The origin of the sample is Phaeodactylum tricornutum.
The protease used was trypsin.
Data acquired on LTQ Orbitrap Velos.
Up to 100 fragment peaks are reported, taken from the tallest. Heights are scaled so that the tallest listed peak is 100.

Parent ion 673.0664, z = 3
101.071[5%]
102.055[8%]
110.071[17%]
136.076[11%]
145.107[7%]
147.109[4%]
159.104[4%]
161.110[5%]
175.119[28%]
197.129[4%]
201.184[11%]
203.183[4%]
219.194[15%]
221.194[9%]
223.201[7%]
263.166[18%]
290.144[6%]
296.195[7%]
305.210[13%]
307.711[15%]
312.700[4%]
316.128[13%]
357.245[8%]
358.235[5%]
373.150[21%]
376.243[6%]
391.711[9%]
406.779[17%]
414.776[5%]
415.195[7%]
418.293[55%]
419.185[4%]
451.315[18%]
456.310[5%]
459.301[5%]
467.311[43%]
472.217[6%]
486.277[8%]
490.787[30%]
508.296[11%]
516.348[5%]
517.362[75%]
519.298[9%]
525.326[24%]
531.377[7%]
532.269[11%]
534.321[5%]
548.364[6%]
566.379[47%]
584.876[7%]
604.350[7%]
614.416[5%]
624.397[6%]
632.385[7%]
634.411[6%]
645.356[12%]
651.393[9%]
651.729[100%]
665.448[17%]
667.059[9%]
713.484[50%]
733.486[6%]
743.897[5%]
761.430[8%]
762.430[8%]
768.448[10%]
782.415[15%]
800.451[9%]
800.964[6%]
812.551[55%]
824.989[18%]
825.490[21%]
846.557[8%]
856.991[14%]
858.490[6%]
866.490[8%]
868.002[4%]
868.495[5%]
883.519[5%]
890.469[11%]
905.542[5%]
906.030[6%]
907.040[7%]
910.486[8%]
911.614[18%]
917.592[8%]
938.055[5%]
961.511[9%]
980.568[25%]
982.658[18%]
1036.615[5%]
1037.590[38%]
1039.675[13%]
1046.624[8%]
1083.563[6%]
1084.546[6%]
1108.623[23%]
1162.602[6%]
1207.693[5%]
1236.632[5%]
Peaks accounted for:
175.119,y1 +R
525.326,y4 +PPR
263.166,y4++
624.397,y5 +V
312.700,y5++
486.277,y8++ +SM(ox)I
743.897,y13++
800.451,y14++ +L
418.293,b1 +(itraq8)-L
531.377,b2 +L
733.486,b4 +TT
846.557,b5 +L
917.592,b6 +A
1046.624,b7 +E
508.296,y4-NH3
1083.563,y9-NH3
768.448,y14-CH4SO++
614.416,b3-H2O
651.729,parent-CH4SO+++
667.059,parent-H2O+++
102.055,immonium E
305.210,tag ion
Ranking:
1. (itraq8)-LLTTLAESM(ox)IVPPRR, 0.99
Chemical formula: C82[13C]7H157N24[15N]O25S
Theoretical neutral mass: 2016.1708 Da
Precursor mass error: +3.2 ppm
Explained intensity: 26%
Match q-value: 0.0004
Organism: Phaeodactylum tricornutum